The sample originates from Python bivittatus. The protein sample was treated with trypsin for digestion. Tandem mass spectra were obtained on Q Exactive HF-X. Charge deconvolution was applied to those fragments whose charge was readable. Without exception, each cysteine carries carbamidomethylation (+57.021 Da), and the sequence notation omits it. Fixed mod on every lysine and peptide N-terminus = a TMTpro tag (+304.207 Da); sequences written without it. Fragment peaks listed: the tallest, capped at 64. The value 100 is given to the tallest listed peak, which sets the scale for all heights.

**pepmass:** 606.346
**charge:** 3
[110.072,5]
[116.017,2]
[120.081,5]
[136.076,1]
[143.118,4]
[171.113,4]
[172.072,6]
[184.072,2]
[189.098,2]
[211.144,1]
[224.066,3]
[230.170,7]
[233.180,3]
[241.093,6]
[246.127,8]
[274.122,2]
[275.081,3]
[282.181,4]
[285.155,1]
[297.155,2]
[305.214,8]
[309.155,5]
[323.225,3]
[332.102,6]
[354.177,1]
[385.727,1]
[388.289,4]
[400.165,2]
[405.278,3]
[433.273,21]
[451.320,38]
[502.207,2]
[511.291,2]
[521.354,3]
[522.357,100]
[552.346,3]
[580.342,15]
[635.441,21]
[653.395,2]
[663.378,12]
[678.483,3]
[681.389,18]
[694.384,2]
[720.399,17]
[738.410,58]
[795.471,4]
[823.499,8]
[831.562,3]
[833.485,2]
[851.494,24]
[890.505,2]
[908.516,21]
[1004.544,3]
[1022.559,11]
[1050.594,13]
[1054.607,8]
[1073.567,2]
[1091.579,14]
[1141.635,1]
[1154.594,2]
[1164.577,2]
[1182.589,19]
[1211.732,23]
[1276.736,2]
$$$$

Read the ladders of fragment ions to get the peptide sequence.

Charge 3+ and m/z 606.346 put the neutral mass of the precursor at 1816.016 Da.

Starting from water plus a proton (19.018), the y series reads from the C-terminus:
y1 451.320: +432.302 = K(+304.21)
y2 522.357: +71.037 = A
y3 635.441: +113.084 = L/I
y4 795.471: +160.030 = C(+57.02)
MH+ - last y ion: 1021.55 = an open gap

b series, read from the N-terminus, starting from a proton (1.007):
b1 433.273: +432.266 = Q with the terminal +304.21
b2 580.342: +147.069 = F
b3 681.389: +101.047 = T
b4 738.410: +57.021 = G
b5 851.494: +113.084 = L/I
b6 908.516: +57.022 = G
b7 1022.559: +114.043 = N
b8 1182.589: +160.030 = C(+57.02)
Difference between MH+ less water and the last b ion: 616.42 = an open gap

The peptide that matches is QFTGLGNCIAK, with a calculated mass of 1816.016 Da. Caveat: nothing in these steps tells L from I.

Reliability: almost certain
Peak assignments: 522.357 [y2]; 738.410 [b4]; 451.320 [y1]; 851.494 [b5]; 635.441 [y3]; 433.273 [b1]; 908.516 [b6]; 1182.589 [b8]; 681.389 [b3]; 720.399 [b4-H2O]; 580.342 [b2]; 663.378 [b3-H2O]; 1022.559 [b7]; 823.499 [a5]; 305.214 [tag ion]; 246.127 [int. CI-CO]; 332.102 [int. GNC]; 172.072 [int. GN]; 120.081 [immonium F]; 795.471 [y4]; 171.113 [int. GL]; 143.118 [int. GL-CO]; 275.081 [int. NC]; 1004.544 [b7-H2O]; 552.346 [a2]; 405.278 [a1]; 653.395 [a3]; 1154.594 [a8]; 890.505 [b6-H2O]; 833.485 [b5-H2O]; 274.122 [int. CI]; 1164.577 [b8-H2O]; 285.155 [int. LGN]